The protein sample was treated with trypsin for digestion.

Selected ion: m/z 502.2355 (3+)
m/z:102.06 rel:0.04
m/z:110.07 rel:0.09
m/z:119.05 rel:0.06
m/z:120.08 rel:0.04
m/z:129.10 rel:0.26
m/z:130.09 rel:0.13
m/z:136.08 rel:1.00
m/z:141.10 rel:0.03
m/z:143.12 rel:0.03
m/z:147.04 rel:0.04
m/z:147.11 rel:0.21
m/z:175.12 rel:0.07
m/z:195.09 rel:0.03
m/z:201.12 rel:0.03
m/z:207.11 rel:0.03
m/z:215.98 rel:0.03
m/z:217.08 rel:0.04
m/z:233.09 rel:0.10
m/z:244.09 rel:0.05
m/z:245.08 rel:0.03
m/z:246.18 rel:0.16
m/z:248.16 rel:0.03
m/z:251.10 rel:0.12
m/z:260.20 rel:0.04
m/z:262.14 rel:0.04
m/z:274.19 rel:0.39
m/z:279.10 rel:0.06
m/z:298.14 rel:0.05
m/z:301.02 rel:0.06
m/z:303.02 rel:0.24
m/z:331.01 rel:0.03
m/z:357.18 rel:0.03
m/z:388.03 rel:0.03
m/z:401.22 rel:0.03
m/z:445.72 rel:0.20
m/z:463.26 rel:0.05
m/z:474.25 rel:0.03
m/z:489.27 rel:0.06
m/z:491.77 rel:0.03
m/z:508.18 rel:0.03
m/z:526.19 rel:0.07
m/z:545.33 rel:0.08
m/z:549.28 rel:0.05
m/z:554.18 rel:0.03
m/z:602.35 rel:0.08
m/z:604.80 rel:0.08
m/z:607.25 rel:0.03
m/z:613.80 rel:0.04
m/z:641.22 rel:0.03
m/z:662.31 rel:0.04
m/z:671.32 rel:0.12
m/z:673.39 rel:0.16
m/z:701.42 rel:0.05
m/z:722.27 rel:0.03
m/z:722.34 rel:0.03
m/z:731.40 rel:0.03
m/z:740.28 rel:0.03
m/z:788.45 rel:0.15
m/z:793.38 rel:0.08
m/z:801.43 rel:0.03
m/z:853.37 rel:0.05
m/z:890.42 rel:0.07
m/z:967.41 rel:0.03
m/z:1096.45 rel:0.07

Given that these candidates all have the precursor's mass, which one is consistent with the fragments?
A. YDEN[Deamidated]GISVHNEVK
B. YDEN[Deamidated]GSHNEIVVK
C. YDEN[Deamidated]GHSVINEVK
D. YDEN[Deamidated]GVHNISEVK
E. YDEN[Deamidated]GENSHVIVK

C fits best.

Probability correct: 99%
Marked peaks: 102.06: Imm-E; 110.07: Imm-H; 129.10: y1-18; 130.09: y1-17; 136.08: Imm-Y; 147.11: y1; 195.09: internal-GH; 217.08: internal-DE-28; 244.09: internal-NE; 245.08: internal-DE; 246.18: y2; 251.10: a2; 279.10: b2; 357.18: internal-INE; 463.26: y8^2; 489.27: y4; 491.77: y9^2; 549.28: y10^2; 602.35: y5; 604.80: y11-18^2; 613.80: y11^2; 662.31: y12-18^2; 671.32: y12^2; 701.42: y6; 788.45: y7